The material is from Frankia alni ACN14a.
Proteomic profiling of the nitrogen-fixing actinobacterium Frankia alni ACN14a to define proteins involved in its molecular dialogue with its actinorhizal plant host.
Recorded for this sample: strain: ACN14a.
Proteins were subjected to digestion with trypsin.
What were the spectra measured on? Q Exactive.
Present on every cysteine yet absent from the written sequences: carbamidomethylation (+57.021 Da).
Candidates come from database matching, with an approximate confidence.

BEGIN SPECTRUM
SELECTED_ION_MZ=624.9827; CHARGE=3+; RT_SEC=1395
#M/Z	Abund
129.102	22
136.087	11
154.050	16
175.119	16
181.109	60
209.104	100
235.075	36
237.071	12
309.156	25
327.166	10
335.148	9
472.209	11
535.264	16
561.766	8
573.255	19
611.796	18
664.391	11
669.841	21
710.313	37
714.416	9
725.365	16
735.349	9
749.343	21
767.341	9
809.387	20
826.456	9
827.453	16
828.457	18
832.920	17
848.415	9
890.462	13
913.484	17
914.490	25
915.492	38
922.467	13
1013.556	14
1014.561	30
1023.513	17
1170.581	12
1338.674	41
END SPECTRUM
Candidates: {"HAPTQPAFTLVHTHCR": "secure"}
Mods: only the fixed ones
Mass error: +2.6 ppm
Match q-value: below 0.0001
From protein: HD domain-containing protein (FRAAL3713, Q0RJF6)
Residues: 22-37
Species: Frankia alni
Precursor neutral mass: 1871.926 Da
Fragment annotation:
- y1, 175.12
- a2, 181.11
- b2, 209.10
- internal PTQ-H2O, 309.16
- internal PTQ, 327.17
- y2, 335.15
- y3, 472.21
- b5, 535.26
- y4, 573.26
- y11^2, 669.84
- y5, 710.31
- y12-NH3^2, 725.37
- y6, 809.39
- y14^2, 832.92
- y7, 922.47
- y8, 1023.51
- y9, 1170.58
- y11, 1338.67